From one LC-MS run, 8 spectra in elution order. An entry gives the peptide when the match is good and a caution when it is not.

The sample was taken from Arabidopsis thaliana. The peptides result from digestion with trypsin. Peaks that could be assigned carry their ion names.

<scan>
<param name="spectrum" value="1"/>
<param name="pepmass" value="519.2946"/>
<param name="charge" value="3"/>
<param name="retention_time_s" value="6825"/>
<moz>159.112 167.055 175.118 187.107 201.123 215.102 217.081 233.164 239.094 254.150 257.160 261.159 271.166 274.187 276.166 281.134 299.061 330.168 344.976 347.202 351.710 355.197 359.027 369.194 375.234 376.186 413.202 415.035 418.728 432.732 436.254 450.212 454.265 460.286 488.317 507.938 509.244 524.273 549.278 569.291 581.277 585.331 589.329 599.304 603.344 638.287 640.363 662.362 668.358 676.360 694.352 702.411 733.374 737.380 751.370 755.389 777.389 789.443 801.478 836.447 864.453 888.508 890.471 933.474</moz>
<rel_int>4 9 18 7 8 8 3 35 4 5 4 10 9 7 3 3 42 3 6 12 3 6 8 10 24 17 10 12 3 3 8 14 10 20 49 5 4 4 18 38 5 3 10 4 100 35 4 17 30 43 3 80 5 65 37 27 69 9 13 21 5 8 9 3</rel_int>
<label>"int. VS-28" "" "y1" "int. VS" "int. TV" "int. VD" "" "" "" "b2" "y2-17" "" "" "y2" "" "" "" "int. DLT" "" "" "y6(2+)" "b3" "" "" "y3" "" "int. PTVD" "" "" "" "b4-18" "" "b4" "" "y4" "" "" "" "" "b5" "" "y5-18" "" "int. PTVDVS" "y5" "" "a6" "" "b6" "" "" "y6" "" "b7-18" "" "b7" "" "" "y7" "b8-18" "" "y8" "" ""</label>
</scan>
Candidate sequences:
* [Carbamidomethyl]-VPTVDVSVVDLTVR: 70%
* anything else: 30%

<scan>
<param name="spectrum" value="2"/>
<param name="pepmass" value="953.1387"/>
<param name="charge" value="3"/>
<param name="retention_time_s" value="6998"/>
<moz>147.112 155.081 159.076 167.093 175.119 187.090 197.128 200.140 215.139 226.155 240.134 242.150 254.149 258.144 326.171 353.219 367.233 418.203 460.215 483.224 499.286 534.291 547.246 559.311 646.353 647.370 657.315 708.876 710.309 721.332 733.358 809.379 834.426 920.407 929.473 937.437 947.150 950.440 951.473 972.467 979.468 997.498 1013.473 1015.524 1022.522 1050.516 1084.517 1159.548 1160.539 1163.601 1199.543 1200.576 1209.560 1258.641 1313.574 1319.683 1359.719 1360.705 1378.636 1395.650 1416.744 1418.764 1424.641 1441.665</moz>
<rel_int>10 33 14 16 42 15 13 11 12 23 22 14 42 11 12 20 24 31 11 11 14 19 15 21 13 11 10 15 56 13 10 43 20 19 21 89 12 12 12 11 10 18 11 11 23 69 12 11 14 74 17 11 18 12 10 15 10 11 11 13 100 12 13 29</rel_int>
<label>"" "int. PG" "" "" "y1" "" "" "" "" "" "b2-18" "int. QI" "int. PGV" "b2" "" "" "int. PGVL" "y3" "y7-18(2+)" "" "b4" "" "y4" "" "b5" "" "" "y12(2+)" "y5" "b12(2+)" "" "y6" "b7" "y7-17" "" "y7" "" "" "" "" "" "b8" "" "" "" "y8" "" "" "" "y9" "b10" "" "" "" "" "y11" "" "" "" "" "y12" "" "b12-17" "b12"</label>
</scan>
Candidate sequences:
* KEQIFSTYSDNQPGVLIQVYEGE[Carbamidomethyl]R: 70%
* anything else: 30%

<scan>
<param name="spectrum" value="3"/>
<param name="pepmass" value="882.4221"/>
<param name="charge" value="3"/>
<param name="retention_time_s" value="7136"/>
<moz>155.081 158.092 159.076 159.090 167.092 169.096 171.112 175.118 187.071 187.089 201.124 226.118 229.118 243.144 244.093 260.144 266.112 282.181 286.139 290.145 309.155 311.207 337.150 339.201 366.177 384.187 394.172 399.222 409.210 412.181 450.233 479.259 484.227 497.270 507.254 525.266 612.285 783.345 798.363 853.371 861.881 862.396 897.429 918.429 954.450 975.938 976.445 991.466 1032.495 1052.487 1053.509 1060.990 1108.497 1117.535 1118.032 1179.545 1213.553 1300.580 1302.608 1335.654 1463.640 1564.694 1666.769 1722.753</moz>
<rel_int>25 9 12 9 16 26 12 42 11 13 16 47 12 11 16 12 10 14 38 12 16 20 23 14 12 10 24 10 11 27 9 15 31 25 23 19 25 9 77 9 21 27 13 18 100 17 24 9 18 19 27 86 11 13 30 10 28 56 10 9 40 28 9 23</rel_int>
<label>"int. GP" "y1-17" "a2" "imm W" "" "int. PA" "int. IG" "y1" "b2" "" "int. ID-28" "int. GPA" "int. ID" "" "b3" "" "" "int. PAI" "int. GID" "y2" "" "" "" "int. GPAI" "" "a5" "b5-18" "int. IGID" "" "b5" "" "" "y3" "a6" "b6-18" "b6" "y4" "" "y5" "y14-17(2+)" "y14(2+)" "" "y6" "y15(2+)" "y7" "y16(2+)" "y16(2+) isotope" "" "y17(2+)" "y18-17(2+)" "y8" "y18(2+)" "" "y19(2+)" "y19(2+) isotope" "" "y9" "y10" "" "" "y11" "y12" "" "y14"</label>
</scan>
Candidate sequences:
* GEGPAIGIDLGTTYSC[Carbamidomethyl]VGVWQH[Carbamidomethyl]DR: 90%
Share of listed intensity explained: 82%
Order not fixed by the main ion series: G1-E2, P4-A5, G11-T12

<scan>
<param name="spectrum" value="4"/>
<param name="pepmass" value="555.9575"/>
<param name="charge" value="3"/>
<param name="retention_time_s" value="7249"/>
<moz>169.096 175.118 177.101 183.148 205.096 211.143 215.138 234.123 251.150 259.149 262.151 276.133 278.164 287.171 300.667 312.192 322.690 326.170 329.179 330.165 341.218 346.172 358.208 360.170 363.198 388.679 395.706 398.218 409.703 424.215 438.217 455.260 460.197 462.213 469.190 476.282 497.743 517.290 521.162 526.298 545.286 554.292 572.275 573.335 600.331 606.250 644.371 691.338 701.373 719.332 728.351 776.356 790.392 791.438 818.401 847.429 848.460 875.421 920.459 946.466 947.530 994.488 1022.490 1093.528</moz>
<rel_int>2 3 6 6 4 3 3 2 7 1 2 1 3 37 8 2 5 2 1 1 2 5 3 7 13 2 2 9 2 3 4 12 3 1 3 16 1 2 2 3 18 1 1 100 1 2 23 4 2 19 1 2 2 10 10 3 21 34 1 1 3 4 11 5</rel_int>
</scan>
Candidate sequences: none found

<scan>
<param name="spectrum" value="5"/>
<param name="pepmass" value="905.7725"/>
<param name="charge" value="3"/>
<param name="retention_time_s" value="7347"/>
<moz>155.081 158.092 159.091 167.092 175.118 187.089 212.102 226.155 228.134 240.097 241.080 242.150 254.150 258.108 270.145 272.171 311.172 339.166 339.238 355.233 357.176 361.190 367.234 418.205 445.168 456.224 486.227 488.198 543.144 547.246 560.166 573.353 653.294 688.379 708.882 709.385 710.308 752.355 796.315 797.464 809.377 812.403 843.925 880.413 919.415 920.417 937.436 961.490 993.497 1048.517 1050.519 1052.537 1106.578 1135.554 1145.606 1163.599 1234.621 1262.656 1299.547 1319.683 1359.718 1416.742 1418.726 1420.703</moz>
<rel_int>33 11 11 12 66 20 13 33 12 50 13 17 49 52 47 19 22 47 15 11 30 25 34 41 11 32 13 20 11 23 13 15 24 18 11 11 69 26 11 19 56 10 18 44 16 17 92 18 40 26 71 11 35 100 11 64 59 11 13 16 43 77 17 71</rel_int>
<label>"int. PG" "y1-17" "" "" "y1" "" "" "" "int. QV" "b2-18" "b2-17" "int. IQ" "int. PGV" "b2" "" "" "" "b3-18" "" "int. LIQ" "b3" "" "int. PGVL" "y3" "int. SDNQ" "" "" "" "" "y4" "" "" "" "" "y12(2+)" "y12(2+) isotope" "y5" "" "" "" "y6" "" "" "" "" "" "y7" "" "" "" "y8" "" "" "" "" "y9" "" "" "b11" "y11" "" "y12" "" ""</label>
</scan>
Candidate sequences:
* EQVFSTYSDNQPGVLIQVYEGE[Carbamidomethyl]R: 70%
* anything else: 30%

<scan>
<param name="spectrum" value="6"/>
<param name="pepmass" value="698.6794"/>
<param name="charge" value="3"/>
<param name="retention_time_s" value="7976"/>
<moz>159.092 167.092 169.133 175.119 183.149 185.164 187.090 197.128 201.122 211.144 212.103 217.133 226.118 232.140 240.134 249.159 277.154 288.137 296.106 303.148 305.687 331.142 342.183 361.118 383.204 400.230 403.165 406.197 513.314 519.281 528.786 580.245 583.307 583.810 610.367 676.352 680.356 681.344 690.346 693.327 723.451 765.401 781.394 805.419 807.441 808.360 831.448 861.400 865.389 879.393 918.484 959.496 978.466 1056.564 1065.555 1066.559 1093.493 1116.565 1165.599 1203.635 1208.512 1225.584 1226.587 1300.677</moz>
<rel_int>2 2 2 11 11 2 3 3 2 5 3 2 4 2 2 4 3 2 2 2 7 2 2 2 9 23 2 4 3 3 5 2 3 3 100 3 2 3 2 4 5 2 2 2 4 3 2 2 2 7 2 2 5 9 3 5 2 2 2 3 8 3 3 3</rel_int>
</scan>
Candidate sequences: unassigned

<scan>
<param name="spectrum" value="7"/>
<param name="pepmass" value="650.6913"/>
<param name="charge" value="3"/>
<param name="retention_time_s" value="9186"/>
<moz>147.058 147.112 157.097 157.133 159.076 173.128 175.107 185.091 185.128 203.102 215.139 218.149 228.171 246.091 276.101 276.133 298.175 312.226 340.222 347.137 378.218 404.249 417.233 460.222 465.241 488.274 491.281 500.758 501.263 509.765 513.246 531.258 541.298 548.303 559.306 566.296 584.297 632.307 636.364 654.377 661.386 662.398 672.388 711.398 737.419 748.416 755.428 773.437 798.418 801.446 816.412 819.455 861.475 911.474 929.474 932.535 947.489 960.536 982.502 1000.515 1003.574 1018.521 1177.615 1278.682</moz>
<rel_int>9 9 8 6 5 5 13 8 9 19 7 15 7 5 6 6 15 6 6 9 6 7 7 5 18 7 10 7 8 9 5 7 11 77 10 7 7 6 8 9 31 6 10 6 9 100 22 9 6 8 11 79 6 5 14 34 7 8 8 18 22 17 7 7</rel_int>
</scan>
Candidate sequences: unassigned

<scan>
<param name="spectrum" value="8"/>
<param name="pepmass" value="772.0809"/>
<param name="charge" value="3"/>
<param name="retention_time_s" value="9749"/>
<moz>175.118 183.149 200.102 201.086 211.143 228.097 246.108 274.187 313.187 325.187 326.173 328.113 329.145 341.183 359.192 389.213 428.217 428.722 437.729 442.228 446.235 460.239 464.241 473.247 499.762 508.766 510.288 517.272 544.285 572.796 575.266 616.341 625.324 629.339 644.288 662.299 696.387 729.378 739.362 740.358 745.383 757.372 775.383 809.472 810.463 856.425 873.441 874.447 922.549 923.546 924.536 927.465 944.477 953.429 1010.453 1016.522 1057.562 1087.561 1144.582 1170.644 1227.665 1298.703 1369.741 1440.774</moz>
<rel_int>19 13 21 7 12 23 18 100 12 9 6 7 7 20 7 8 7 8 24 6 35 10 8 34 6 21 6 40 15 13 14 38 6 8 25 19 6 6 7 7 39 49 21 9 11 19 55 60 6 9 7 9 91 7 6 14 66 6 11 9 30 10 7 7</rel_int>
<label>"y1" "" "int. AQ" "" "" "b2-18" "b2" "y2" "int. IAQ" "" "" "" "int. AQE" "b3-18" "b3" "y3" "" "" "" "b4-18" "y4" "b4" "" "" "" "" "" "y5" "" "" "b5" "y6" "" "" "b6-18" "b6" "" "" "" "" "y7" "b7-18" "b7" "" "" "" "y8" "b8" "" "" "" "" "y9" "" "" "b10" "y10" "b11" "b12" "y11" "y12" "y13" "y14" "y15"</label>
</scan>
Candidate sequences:
* [Carbamidomethyl]-STLTDSLVAAAGIIAQEVAGDVR: 40%
* anything else: 60%